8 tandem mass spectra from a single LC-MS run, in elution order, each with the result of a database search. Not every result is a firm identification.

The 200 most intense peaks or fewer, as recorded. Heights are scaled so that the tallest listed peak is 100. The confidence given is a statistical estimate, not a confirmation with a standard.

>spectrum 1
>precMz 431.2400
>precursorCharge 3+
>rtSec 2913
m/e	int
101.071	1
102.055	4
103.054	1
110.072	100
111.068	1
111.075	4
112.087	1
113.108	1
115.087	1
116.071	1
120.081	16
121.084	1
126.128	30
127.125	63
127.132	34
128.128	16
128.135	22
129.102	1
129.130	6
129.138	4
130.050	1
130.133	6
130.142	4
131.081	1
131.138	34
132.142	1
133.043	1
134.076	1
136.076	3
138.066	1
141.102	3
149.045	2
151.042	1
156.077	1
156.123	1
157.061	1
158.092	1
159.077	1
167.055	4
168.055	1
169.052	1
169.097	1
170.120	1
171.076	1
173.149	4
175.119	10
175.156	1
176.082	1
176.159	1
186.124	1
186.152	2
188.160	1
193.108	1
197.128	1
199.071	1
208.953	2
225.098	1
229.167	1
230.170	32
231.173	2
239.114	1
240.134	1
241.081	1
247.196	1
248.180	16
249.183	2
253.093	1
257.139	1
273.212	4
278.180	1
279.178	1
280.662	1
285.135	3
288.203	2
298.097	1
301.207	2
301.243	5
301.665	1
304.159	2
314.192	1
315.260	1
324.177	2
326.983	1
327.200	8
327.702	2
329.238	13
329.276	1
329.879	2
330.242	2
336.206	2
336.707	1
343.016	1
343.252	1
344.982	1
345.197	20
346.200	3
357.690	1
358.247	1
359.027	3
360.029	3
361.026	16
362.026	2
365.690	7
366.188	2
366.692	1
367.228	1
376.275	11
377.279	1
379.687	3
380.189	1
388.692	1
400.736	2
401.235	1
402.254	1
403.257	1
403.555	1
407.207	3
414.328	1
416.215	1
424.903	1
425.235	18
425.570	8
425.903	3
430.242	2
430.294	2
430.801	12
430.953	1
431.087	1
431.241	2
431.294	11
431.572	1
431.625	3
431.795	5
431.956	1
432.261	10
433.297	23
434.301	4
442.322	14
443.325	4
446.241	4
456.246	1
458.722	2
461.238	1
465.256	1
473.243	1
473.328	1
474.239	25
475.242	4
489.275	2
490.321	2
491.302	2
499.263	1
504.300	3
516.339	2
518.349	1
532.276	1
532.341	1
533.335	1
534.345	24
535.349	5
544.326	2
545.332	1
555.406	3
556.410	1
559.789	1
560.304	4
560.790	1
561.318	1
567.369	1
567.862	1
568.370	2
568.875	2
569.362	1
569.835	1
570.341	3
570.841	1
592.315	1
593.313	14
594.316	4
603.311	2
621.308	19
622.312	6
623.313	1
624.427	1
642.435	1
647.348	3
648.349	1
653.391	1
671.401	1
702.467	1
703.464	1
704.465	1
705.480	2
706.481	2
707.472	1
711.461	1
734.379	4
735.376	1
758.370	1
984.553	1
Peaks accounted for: imm(H) (110.072), reporter (127.125), reporter (127.132), reporter (131.138), tag ion (230.170), reporter (126.128), b2 (474.239), y3 (534.345), y2 (433.297), reporter (128.135), b1 (345.197), b3 (621.308), p-H2O 3+ (425.235), imm(F) (120.081), reporter (128.128), a3 (593.313), y1 (376.275), p-H2O 3+ isotope (425.570), y4-H2O 2+ (327.200), reporter (130.133), reporter (129.130), b3 isotope (622.312), y3 isotope (535.349), imm(H) isotope (111.075), imm(E) (102.055), reporter (130.142), a2 (446.241), a3 isotope (594.316), b2 isotope (475.242), reporter (129.138), y2 isotope (434.301), int(FH) (285.135), b4 2+ (379.687), b1 isotope (346.200), p-H2O 3+ 2nd isotope (425.903), tag ion isotope (231.173), y4-H2O 2+ isotope (327.702), y5-H2O 2+ (400.736), y3-H2O (516.339), y4 2+ (336.206), b6 2+ (458.722), p 3+ (431.241), y1 isotope (377.279), int(FH-CO) (257.139), y6-H2O 2+ (465.256), imm(F) isotope (121.084), b4 (758.370), y5-H2O 2+ isotope (401.235), int(HT) (239.114), reporter isotope (132.142), y4-H2O (653.391), b3 2nd isotope (623.313), b4 2+ isotope (380.189), p 3+ isotope (431.572), int(TG) (159.077), y4 (671.401), int(TG-CO) (131.081), y4 2+ isotope (336.707)
Call: [TMT6plex]-N[Deamidated]EFHTGK[TMT6plex]
Match confidence: almost certain
Alternative assignments: none found
Matched intensity: 66% | Precursor neutral mass: 1290.698 Da | Residues the ladder does not order: none

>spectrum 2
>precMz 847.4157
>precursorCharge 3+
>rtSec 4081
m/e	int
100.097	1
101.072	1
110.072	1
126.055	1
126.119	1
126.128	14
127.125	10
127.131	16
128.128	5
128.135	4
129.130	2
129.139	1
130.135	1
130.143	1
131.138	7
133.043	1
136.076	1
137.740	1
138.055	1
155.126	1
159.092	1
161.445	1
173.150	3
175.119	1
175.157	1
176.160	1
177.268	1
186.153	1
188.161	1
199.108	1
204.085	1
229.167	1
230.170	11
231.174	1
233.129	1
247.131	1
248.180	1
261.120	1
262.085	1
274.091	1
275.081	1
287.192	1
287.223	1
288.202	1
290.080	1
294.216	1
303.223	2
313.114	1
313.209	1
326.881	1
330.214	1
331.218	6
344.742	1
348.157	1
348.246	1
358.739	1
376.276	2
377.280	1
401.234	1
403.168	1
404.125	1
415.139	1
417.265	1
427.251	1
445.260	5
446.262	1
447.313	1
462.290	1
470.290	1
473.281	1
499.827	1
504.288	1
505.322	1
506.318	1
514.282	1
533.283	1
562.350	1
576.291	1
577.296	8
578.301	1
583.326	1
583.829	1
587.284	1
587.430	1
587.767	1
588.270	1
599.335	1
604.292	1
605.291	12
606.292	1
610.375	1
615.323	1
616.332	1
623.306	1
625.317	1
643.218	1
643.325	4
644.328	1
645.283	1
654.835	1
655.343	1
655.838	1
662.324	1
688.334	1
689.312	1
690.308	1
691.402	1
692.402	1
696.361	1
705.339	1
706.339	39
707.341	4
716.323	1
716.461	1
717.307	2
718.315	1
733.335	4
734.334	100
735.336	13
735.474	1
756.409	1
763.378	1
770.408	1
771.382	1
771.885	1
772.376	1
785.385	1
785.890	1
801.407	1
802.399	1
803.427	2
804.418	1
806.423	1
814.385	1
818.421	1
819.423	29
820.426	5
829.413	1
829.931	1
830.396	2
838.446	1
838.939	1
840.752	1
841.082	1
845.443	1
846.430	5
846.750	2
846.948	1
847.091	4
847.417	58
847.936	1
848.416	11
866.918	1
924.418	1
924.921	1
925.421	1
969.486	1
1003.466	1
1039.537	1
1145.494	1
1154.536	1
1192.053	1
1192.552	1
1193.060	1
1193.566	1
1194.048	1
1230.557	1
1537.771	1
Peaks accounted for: reporter (127.131), reporter (126.128), tag ion (230.170), reporter (127.125), reporter (131.138), reporter (128.128), reporter (128.135), p 3+ isotope (847.091), y1 (376.276), p 3+ (846.750), reporter (129.130), reporter (130.143), b7 2+ (654.835), reporter (130.135), b7 2+ isotope (655.343), y3 (691.402), b11 2+ (924.418), reporter (129.139), y2 (505.322), b2 2+ (358.739), b11 2+ isotope (924.921), tag ion isotope (231.174), imm(Y) (136.076), imm(C(cam)) (133.043), y4 (806.423), b1 (587.430), b2 (716.461), b11 2+ 2nd isotope (925.421), p-H2O 3+ isotope (841.082), y3 isotope (692.402), y5 (969.486), reporter (126.119), b9 2+ (785.385), b10 2+ (866.918), y7 (1230.557), b8-H2O 2+ (696.361), b9 2+ isotope (785.890), p-H2O 3+ (840.752), b1 2+ (294.216), y1 isotope (377.280), imm(W) (159.092)
Call: [TMT6plex]-K[TMT6plex]EPC[Carbamidomethyl]GYDTC[Carbamidomethyl]YDWEK[TMT6plex] isolated at M+2
Match confidence: about even
Alternative assignments: none found
Precursor neutral mass: 2539.225 Da (M+2 peak)

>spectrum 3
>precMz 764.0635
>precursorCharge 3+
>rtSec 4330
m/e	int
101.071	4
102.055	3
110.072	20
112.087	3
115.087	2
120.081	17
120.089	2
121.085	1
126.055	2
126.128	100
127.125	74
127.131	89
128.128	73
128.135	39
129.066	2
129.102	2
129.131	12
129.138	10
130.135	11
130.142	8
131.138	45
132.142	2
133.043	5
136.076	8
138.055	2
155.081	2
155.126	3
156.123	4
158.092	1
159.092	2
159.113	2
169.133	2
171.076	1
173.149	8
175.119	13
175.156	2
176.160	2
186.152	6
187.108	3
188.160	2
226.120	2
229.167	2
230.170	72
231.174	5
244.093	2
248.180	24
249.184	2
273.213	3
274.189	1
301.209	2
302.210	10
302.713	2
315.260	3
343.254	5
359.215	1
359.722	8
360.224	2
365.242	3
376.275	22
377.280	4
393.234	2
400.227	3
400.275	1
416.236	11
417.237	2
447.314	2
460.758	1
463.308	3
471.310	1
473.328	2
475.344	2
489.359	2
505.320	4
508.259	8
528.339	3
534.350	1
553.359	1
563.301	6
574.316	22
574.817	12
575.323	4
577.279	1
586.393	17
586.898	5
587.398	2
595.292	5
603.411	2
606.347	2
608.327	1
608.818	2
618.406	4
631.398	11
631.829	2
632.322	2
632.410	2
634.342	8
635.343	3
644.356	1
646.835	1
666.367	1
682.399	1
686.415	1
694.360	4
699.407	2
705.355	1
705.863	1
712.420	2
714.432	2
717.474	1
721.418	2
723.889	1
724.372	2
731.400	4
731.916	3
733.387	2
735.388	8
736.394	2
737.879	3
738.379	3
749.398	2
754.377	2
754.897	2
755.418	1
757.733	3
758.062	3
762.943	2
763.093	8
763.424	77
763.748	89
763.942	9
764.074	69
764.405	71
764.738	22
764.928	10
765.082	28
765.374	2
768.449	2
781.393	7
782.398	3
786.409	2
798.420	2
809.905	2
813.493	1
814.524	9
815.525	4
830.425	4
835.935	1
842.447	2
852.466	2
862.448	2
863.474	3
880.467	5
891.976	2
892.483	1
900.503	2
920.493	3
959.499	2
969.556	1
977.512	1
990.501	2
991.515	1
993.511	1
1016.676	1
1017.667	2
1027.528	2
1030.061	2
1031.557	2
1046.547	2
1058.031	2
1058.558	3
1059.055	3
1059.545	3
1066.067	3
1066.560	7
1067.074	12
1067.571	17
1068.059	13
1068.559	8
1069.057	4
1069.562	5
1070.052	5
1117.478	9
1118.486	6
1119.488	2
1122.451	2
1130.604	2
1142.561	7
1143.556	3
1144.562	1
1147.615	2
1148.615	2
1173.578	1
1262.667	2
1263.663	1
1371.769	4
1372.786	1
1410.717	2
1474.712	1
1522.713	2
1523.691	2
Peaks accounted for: reporter (126.128), reporter (127.131), reporter (127.125), reporter (128.128), tag ion (230.170), reporter (131.138), reporter (128.135), y9 2+ (574.316), y3-NH3 (586.393), imm(F) (120.081), y1 (175.119), reporter (129.131), y9 2+ isotope (574.817), reporter (130.135), y3 2+ (302.210), reporter (129.138), imm(Y) (136.076), b2 (508.259), y4 2+ (359.722), reporter (130.142), b5 (781.393), b8 (1142.561), tag ion isotope (231.174), b3 (595.292), b6 (880.467), b4 (694.360), y9 2+ 2nd isotope (575.323), b8 isotope (1143.556), p-H2O 3+ isotope (758.062), p-H2O 3+ (757.733), a1 (365.242), b5 isotope (782.398), y6 (920.493), imm(R-NH3) (112.087), y12 2+ (754.897), y3-NH3 isotope (587.398), y9 (1147.615), b1 (393.234), y3 (603.411), b6-H2O (862.448), int(N[Deamidated]GA) (244.093), y4 2+ isotope (360.224), y13 2+ (798.420), y9-NH3 (1130.604), reporter isotope (132.142), b7 (1027.528), y3 2+ isotope (302.713), y10 2+ (631.829), b16 2+ (1058.031), a6 (852.466), y9 isotope (1148.615), y1-NH3 (158.092), imm(F) isotope (121.085), b8 2nd isotope (1144.562), b3-H2O (577.279), a4 (666.367), y6 2+ (460.758)
Call: [TMT6plex]-YDSVSVFN[Deamidated]GAVSDDAK[TMT6plex]R isolated at M+1
Match confidence: highly likely
Alternative assignments: none found
Matched intensity: 47% | Organism: Canis lupus | Precursor neutral mass: 2289.169 Da (M+1 peak) | Residues the ladder does not order: G9-V11, S12-D13, A15-K16

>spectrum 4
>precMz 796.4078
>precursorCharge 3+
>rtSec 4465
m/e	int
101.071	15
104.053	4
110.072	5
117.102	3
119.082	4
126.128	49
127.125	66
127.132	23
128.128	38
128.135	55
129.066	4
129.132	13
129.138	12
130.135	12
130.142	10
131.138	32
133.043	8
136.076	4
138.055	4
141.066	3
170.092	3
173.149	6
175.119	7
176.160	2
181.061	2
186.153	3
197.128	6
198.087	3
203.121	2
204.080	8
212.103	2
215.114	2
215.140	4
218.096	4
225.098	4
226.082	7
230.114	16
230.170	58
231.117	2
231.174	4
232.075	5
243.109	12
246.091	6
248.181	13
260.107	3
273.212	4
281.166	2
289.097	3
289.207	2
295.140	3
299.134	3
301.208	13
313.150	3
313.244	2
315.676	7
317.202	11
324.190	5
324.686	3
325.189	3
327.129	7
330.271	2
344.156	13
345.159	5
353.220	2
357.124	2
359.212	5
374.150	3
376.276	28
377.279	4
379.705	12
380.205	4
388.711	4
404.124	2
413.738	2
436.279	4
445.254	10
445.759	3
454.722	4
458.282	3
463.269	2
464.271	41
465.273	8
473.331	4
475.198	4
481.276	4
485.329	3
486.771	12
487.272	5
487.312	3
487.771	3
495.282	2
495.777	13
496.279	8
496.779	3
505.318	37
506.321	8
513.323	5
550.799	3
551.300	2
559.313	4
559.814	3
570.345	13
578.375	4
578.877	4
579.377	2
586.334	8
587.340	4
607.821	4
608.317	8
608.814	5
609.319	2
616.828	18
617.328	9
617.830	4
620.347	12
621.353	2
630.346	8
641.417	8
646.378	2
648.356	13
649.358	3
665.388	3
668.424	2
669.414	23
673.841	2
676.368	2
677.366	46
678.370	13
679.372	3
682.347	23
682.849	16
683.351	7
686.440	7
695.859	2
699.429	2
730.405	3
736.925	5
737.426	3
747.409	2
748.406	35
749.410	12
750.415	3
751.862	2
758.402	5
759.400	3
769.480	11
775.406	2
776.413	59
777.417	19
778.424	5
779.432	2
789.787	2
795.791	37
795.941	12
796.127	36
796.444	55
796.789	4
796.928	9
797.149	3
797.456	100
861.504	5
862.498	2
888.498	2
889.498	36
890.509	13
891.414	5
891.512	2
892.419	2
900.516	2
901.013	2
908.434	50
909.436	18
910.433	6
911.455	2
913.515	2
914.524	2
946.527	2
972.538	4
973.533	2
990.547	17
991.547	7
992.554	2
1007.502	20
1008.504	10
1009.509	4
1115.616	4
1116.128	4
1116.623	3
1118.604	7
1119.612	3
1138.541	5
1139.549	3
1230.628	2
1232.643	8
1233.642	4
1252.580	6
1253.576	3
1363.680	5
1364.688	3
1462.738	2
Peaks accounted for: reporter (127.125), b5 (776.413), tag ion (230.170), reporter (128.135), y6 (908.434), reporter (126.128), y4 (677.366), b2 (464.271), reporter (128.128), y2 (505.318), b6 (889.498), y5 (748.406), reporter (131.138), y1 (376.276), reporter (127.132), y7 (1007.502), b5 isotope (777.417), y6 isotope (909.436), b7 (990.547), int(TQ) (230.114), imm(Q) (101.071), int(TQN) (344.156), reporter (129.132), y4 isotope (678.370), b6 isotope (890.509), b1 (301.208), b4 (648.356), reporter (130.135), int(QN) (243.109), y5 isotope (749.410), y3 (620.347), reporter (129.138), y7 isotope (1008.504), reporter (130.142), imm(C(cam)) (133.043), b4-H2O (630.346), b2 isotope (465.273), y2 isotope (506.321), int(C[Carbamidomethyl]A-CO) (204.080), b9 (1232.643), b8 (1118.604), b7 isotope (991.547), int(IT-H2O) (197.128), y6 2nd isotope (910.433), b5-H2O (758.402), int(TQN) isotope (345.159), a6 (861.504), b5 2nd isotope (778.424), y6-NH3 (891.414), int(C[Carbamidomethyl]A) (232.075), imm(M) (104.053), b7-H2O (972.538), int(AG) (129.066), b9 isotope (1233.642), a2 (436.279), y7 2nd isotope (1009.509), imm(Y) (136.076), y1 isotope (377.279), tag ion isotope (231.174), int(IT) (215.140), a1 (273.212), y6 2+ (454.722), b4 isotope (649.358), b8 isotope (1119.612), int(PSQ-H2O) (295.140), y5 2nd isotope (750.415), y4 2nd isotope (679.372), y2-H2O (487.312), int(VC[Carbamidomethyl]) (260.107), int(C[Carbamidomethyl]AG) (289.097), b5-H2O isotope (759.400), int(PSQ) (313.150), int(TQ-H2O) (212.103), y3 isotope (621.353), b7-H2O isotope (973.533), int(C[Carbamidomethyl]AGD) (404.124), b7 2nd isotope (992.554), int(QN-CO) (215.114), y6-NH3 isotope (892.419), int(TQ) isotope (231.117), b6 2nd isotope (891.512), b5 3rd isotope (779.432)
Call: [TMT6plex]-AYPSQITQNM[Oxidation]VC[Carbamidomethyl]AGDEK[TMT6plex] isolated at M+1
Match confidence: highly likely
Alternative assignments: none found
Matched intensity: 59% | Precursor neutral mass: 2386.202 Da (M+1 peak) | Residues the ladder does not order: P3-S4

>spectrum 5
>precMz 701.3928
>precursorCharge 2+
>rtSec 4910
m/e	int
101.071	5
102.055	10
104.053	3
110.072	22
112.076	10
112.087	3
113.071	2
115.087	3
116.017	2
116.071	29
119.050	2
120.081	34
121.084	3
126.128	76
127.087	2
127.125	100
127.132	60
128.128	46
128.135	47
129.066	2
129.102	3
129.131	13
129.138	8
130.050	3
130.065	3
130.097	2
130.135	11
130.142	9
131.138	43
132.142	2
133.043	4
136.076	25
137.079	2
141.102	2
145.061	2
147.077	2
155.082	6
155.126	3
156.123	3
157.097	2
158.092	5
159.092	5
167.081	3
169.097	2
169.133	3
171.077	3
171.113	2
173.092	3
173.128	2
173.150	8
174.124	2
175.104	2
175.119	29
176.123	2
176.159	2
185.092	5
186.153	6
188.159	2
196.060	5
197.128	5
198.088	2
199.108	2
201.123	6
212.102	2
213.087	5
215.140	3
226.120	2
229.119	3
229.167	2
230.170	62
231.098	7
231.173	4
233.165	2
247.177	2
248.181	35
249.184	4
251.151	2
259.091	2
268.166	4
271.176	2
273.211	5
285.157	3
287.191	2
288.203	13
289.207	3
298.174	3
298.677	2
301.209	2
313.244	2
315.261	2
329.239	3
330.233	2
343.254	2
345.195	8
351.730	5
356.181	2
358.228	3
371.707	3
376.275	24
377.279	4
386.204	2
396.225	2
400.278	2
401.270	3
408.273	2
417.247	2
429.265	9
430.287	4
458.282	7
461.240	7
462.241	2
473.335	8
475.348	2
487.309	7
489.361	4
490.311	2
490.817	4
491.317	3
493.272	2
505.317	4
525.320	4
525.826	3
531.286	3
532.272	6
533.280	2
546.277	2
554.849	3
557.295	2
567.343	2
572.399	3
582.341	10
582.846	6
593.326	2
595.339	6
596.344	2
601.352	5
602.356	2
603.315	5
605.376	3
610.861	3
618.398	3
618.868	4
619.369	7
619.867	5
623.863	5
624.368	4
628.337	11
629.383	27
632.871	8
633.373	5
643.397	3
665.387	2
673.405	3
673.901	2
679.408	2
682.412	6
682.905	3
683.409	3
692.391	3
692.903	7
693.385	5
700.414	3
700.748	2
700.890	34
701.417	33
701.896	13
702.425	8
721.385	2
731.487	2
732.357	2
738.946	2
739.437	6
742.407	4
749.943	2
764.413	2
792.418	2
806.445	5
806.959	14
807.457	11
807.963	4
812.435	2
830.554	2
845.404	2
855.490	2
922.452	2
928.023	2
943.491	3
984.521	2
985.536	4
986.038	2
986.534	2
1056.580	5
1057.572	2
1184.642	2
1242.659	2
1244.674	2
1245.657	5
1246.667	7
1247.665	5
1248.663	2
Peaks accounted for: reporter (127.125), reporter (126.128), tag ion (230.170), reporter (127.132), reporter (128.135), reporter (128.128), reporter (131.138), p 2+ (700.890), imm(F) (120.081), y1 (175.119), imm(H) (110.072), y2 (288.203), reporter (129.131), reporter (130.135), imm(E) (102.055), reporter (130.142), reporter (129.138), b1 (345.195), b2 (458.282), b3 (595.339), y6 (806.445), y1-NH3 (158.092), y8 (1056.580), a2 (430.287), b4 (742.407), tag ion isotope (231.173), imm(F) isotope (121.084), b4 2+ (371.707), imm(R-NH3) (112.087), y7 (943.491), y2 isotope (289.207), b7 2+ (557.295), y3 (417.247), b5 (855.490), y1 isotope (176.123), reporter isotope (132.142), a3 (567.343), b3 isotope (596.344), b6 (984.521), y2-NH3 (271.176)
Call: [TMT6plex]-DLHFLEELR isolated at M+1
Match confidence: almost certain
Alternative assignments: none found
Matched intensity: 49% | Precursor neutral mass: 1400.771 Da (M+1 peak) | Residues the ladder does not order: none

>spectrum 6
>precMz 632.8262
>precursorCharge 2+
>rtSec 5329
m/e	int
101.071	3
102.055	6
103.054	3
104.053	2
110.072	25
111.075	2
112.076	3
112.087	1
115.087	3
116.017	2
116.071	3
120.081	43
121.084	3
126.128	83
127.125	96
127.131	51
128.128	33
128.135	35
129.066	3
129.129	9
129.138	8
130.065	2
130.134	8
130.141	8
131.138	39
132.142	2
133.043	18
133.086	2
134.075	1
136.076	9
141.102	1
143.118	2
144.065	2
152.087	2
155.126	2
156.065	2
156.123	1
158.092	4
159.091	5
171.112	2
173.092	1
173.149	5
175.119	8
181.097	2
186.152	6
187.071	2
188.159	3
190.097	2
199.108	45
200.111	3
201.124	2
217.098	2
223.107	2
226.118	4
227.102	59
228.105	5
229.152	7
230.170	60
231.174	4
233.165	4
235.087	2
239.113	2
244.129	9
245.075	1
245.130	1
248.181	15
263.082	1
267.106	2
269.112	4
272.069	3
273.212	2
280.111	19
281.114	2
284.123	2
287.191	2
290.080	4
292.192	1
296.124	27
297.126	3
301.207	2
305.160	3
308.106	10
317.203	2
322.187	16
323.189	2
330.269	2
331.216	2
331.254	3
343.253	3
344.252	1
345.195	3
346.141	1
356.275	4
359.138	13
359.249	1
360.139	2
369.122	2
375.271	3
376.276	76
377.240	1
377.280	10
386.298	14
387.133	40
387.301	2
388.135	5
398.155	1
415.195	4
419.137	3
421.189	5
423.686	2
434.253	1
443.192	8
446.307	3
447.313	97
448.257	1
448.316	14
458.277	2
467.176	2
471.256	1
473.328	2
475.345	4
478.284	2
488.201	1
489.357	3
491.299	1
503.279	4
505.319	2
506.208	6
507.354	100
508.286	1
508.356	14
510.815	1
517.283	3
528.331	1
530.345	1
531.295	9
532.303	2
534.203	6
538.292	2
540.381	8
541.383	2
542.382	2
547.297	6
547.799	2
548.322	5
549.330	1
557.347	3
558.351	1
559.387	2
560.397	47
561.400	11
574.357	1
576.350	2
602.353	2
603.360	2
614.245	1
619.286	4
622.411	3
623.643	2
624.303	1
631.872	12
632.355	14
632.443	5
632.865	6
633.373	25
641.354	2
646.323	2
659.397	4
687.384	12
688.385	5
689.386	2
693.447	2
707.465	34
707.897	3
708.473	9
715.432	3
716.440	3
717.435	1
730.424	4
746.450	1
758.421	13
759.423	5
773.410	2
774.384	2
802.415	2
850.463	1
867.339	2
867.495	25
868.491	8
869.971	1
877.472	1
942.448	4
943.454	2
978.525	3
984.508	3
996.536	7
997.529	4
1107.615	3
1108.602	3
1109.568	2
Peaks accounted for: reporter (127.125), reporter (126.128), tag ion (230.170), reporter (127.131), imm(F) (120.081), reporter (131.138), reporter (128.135), reporter (128.128), y2 (322.187), imm(Y) (136.076), reporter (129.129), y1 (175.119), reporter (130.134), reporter (130.141), reporter (129.138), imm(W) (159.091), tag ion isotope (231.174), b5 (942.448), y1-NH3 (158.092), imm(F) isotope (121.084), y2-NH3 (305.160), y2 isotope (323.189), b5 isotope (943.454), b1 (331.216), b2 (478.284), b3 (641.354), reporter isotope (132.142), imm(R-NH3) (112.087)
Call: [TMT6plex]-TFYWDFR isolated at M+1
Match confidence: less likely
Alternative assignments: none found
Precursor neutral mass: 1263.638 Da (M+1 peak)

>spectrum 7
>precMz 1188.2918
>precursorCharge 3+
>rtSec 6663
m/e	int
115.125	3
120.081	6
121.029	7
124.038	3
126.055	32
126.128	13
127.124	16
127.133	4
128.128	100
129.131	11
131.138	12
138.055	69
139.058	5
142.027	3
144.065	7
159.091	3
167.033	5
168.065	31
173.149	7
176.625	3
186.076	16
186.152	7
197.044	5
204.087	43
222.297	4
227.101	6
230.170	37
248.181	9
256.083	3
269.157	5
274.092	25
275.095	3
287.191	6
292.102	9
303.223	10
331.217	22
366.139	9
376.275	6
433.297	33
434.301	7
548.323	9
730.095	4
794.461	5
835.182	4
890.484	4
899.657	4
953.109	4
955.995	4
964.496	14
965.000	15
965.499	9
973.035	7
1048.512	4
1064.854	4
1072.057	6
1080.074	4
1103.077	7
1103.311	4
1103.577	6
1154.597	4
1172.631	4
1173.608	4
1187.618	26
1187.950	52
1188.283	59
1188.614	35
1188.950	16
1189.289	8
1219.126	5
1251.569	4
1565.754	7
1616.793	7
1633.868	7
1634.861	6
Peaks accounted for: reporter (128.128), tag ion (230.170), y2 (433.297), b1 (331.217), reporter (127.124), b15 2+ isotope (965.000), b15 2+ (964.496), reporter (126.128), reporter (131.138), reporter (129.131), a1 (303.223), y3 (548.323), b15 2+ 2nd isotope (965.499), y12 (1633.868), y2 isotope (434.301), y12 isotope (1634.861), y1 (376.275), imm(F) (120.081), y5 (794.461), reporter (127.133), b15-NH3 2+ (955.995), imm(W) (159.091)
Call: [TMT6plex]-TPEITC[Carbamidomethyl]VVLDLGREDPEVQISWFVDGK[TMT6plex] isolated at M+2
Match confidence: less likely
Alternative assignments: [TMT6plex]-TPEITC[Carbamidomethyl]VVLDLGREDPEVQ[Deamidated]ISWFVDGK[TMT6plex] isolated at M+1 - less likely
Precursor neutral mass: 3561.854 Da (M+2 peak)

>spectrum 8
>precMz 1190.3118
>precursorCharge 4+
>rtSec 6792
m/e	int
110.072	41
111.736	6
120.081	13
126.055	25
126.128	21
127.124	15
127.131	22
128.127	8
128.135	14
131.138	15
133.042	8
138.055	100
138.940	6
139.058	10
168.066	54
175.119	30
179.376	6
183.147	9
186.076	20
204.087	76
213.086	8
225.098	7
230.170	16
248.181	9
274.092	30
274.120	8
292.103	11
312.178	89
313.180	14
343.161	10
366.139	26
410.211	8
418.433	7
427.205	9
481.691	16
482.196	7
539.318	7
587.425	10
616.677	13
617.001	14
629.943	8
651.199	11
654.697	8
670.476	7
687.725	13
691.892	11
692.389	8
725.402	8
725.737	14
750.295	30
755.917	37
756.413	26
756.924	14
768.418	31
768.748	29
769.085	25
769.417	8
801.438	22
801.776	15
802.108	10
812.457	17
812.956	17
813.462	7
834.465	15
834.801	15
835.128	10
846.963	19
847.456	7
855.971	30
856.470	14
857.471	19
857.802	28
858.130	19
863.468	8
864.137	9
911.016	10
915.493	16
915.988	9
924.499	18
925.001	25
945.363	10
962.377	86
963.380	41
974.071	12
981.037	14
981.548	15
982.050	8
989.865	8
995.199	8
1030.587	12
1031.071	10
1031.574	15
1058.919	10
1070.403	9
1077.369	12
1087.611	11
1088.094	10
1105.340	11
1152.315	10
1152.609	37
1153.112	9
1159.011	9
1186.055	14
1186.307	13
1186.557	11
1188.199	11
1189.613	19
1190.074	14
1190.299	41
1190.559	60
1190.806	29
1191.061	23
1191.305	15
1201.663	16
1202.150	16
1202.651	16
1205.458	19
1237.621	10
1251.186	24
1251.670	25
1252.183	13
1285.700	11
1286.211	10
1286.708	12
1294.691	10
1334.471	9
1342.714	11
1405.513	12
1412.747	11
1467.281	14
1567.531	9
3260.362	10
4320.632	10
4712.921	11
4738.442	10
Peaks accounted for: y2 (312.178), y7 (962.377), p 4+ isotope (1190.559), y7 isotope (963.380), imm(H) (110.072), p 4+ (1190.299), b16 2+ (1152.609), b9 2+ (755.917), y1 (175.119), b11 2+ (855.971), y5 (750.295), p 4+ 2nd isotope (1190.806), b9 2+ isotope (756.413), b12 2+ isotope (925.001), b18 2+ (1251.670), p 4+ 3rd isotope (1191.061), reporter (127.131), reporter (126.128), y10 (1205.458), b11-H2O 2+ (846.963), b12 2+ (924.499), b10 2+ (812.457), b10 2+ isotope (812.956), b17 2+ (1202.150), tag ion (230.170), b17 2+ isotope (1202.651), y7 2+ (481.691), b12-H2O 2+ (915.493), reporter (131.138), reporter (127.124), b15 3+ (725.737), p-NH3 4+ (1186.055), b13 2+ (981.037), y2 isotope (313.180), b11 2+ isotope (856.470), reporter (128.135), imm(F) (120.081), b12 3+ (616.677), p-NH3 4+ isotope (1186.307), b14 2+ (1030.587), b20-H2O 2+ (1342.714), b8 2+ (691.892), p-NH3 4+ 2nd isotope (1186.557), b1 (587.425), y7-NH3 (945.363), b15 2+ (1088.094), b12-H2O 2+ isotope (915.988), b16 2+ isotope (1153.112), y3 (427.205), int(DP) (213.086), b8 2+ isotope (692.389), reporter (128.127), imm(C(cam)) (133.042), b10 2+ 2nd isotope (813.462), y7 2+ isotope (482.196), int(SH) (225.098)
Call: [TMT6plex]-K[TMT6plex]FPSSTFEQISHLVN[Deamidated]EVVSLTETC[Carbamidomethyl]C[Carbamidomethyl]AEGADPDC[Carbamidomethyl]YDHR
Match confidence: more likely than not
Alternative assignments: [TMT6plex]-K[TMT6plex]FPSSTFEQISHLVNEVVSLTETC[Carbamidomethyl]C[Carbamidomethyl]AEGADPDC[Carbamidomethyl]YDHR isolated at M+1 - less likely
Organism: Canis lupus | Precursor neutral mass: 4757.218 Da

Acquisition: Organism of origin: Canis lupus familiaris. The study profiles cerebrospinal fluid proteins in dogs with intervertebral disc herniation and in healthy control dogs, to find disease-related proteins and pathways. Nine affected and six healthy dogs were labelled with TMT 10-plex across two multiplexed experiments, each including a pooled internal standard. Metabolomics was done separately. CSF proteins (35 µg) reduced, alkylated, acetone-precipitated, trypsin-digested, TMT 10-plex labelled with pooled internal standard (131); nano-LC on 50 cm PepMap C18, 120 min gradient, Q Exactive Plus positive DDA Top8. The sample: material: cerebrospinal fluid; multiplexed groups: intervertebral disc herniation and healthy control, with pooled internal standard. Protease used: trypsin. The instrument used was Q Exactive Plus.